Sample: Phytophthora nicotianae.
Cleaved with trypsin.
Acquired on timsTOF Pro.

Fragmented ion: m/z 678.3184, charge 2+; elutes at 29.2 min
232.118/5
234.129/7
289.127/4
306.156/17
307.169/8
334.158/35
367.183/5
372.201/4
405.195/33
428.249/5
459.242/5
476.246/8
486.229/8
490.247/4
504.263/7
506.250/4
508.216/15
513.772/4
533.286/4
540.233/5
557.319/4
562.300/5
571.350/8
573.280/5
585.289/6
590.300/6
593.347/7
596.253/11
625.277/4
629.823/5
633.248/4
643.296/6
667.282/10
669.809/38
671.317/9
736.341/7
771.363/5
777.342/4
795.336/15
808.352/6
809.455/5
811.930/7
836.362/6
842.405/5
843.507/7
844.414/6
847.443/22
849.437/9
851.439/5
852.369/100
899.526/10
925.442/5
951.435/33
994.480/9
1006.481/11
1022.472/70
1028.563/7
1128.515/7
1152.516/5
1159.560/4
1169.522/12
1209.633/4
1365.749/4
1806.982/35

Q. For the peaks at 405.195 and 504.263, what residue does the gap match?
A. With a residue mass of 99.068, valine (V) matches the gap of 99.068.

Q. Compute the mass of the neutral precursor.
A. That works out to 1354.622 Da: (m/z − 1.00728) × 2.

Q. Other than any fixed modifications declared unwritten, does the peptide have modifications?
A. No, none to report.

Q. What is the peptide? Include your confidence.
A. WFAVGGAAHNYY - very strong

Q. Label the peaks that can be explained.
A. y8 (852.369), y10 (1022.472), prec-NH3++ (669.809), b2 (334.158), y9 (951.435), b3 (405.195), a2 (306.156), y7 (795.336), y11 (1169.522), y4 (596.253), y5 (667.282), b7-H2O (671.317), b4 (504.263), y11-NH3 (1152.516), b10++ (506.250)